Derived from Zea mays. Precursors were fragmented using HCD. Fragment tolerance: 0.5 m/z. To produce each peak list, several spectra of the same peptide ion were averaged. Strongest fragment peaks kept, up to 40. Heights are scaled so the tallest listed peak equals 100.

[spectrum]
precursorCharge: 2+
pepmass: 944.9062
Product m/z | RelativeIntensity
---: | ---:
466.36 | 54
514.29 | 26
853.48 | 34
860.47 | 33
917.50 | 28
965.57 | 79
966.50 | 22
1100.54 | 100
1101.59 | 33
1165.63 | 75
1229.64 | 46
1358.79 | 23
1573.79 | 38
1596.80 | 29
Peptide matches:
- MPSSEQEALSM[+15.9949]SEYQR (prob. 90%)
Molecular formula: C76H121N21O31S2 | Monoisotopic mass: 1887.7979 Da | Matched intensity: 53% | Bonds covered: 5 of 15 | Residues the ladder does not order: M1-S3, S4-Q6, L9-E13, Y14-R16
Fragment ions: 466.36 is y(3), 514.29 is b(5)-H2O, 860.47 is b(8), 1100.54 is y(9), 1101.59 is y(9) M+1, 1229.64 is y(10), 1573.79 is y(13)